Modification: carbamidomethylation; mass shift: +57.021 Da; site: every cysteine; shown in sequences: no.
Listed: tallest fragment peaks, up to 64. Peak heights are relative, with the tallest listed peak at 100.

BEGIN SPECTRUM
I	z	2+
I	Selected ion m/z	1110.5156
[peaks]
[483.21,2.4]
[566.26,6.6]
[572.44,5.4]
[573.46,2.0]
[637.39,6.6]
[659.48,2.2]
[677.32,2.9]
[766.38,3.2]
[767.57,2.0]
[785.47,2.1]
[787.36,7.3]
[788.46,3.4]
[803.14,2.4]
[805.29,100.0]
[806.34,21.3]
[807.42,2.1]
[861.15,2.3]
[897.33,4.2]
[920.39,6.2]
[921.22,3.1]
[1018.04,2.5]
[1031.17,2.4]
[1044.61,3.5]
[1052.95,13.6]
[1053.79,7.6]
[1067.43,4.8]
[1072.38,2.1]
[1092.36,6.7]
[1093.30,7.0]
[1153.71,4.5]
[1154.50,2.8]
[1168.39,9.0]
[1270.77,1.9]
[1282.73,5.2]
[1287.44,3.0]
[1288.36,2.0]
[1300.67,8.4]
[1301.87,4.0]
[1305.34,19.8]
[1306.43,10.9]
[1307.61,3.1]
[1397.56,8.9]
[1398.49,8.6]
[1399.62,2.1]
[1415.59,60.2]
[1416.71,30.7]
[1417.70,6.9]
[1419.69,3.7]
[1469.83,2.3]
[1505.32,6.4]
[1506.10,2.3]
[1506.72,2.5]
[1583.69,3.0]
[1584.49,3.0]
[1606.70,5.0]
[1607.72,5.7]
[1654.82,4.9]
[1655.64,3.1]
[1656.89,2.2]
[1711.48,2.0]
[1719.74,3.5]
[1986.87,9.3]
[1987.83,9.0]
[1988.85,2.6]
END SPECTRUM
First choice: DANTVLTSIHTFDPAAGCDSK
Confidence: 99%
Modifications: only the fixed ones; Bond coverage: 11 of 20; From protein: Glucoamylase (M408DRAFT_328496, A0A0C2WVD7); Residues: 335-355; Taxon: Serendipita vermifera; Neutral mass: 2219.017 Da; Residues the ladder does not order: A2-V5, T7-I9, P14-A15, G17-D19, S20-K21
Peak labels: 483.21 b5-H2O, 566.26 y5, 637.39 y6, 785.47 b8-NH3, 787.36 y8-H2O, 788.46 y8-H2O iso1, 805.29 y8, 806.34 y8 iso1, 897.33 b9-H2O, 920.39 y9, 921.22 y9 iso1, 1052.95 y20++, 1067.43 y10, 1153.71 b11, 1168.39 y11, 1282.73 b12-H2O, 1287.44 y12-H2O, 1288.36 y12-H2O iso1, 1300.67 b12, 1305.34 y12, 1306.43 y12 iso1, 1397.56 b13-H2O, 1398.49 b13-H2O iso1, 1415.59 b13, 1416.71 b13 iso1, 1583.69 b15, 1584.49 b15 iso1, 1606.70 y15, 1607.72 y15 iso1, 1654.82 b16, 1655.64 b16 iso1, 1719.74 y16, 1986.87 b19, 1987.83 b19 iso1

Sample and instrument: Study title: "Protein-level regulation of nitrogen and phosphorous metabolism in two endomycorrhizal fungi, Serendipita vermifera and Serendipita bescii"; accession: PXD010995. Species of origin: Serendipita vermifera MAFF 305830. The sample: method: 2D LC-MS/MS, LTQ Orbitrap. The proteins underwent trypsin digestion. Fragment m/z values are accurate only to about 0.5.